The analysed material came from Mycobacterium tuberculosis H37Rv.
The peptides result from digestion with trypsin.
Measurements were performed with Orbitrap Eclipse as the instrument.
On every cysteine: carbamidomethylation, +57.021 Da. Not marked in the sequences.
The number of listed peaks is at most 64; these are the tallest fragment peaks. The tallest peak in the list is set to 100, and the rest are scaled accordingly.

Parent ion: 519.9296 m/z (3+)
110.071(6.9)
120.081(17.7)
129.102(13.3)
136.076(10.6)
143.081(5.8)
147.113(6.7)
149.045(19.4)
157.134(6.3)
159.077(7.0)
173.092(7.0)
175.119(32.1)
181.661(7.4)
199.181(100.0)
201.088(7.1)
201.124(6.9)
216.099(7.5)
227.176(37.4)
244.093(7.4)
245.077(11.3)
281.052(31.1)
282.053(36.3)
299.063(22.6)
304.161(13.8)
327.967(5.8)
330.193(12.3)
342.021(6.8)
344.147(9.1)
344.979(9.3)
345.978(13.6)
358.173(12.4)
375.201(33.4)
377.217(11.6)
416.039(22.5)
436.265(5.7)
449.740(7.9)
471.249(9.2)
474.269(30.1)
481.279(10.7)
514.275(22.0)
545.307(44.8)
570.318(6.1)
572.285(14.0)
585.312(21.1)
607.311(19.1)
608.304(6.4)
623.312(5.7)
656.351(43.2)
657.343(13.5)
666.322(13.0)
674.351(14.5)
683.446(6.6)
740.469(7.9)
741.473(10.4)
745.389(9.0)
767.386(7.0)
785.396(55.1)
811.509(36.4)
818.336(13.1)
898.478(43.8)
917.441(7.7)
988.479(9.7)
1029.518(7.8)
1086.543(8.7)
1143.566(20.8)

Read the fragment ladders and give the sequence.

Precursor record: m/z 519.9296 | charge 3+ | neutral mass 1556.767 Da.

From a start of water plus a proton (19.018), the y ions read from the C-terminal end:
y1 175.119: +156.101 = R
y2 304.161: +129.042 = E
y3 375.201: +71.040 = A
y4 474.269: +99.068 = V
y5 545.307: +71.038 = A
y6 674.351: +129.044 = E
y7 745.389: +71.038 = A
y9 917.441: +172.052 = tentatively D + G, order unknown
y10 988.479: +71.038 = A
Last y ion to MH+: 569.30 = residues not identified by this step

b ladder, read from the N-terminal end, beginning with a proton (1.007):
b2 227.176: +226.169 = maybe L/I + L/I
b4 471.249: +244.073 = tentatively D + E, or M(+15.99) + P, order unknown
b5 570.318: +99.069 = V

Putting the steps together: [gap 226.169][gap 244.073]VA[gap 172.052]AEAVAER. This is not a full sequence.

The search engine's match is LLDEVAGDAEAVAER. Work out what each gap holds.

LL accounts for the 226.169 gap (calc. 226.168).
DE accounts for the 244.073 gap (calc. 244.070).
GD accounts for the 172.052 gap (calc. 172.048).
Whole peptide: calculated 1556.768 Da, measured 1556.767.

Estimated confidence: 99%
Marked peaks: {"y1": 175.119, "a2": 199.181, "b2": 227.176, "int AGD": 244.093, "y2": 304.161, "int DEV": 344.147, "y3-17": 358.173, "y3": 375.201, "b4": 471.249, "y4": 474.269, "y5": 545.307, "b5": 570.318, "y6": 674.351, "y7": 745.389, "y9": 917.441, "y10": 988.479}
Probably mixed in: ILSTGGMLEAAHTTR, 3+, precursor 519.94. Ions: y3 377.217, y4 514.275, y5 585.312, y6 656.351, y7 785.396, y8 898.478, y9 1029.518, y10 1086.543, y11 1143.566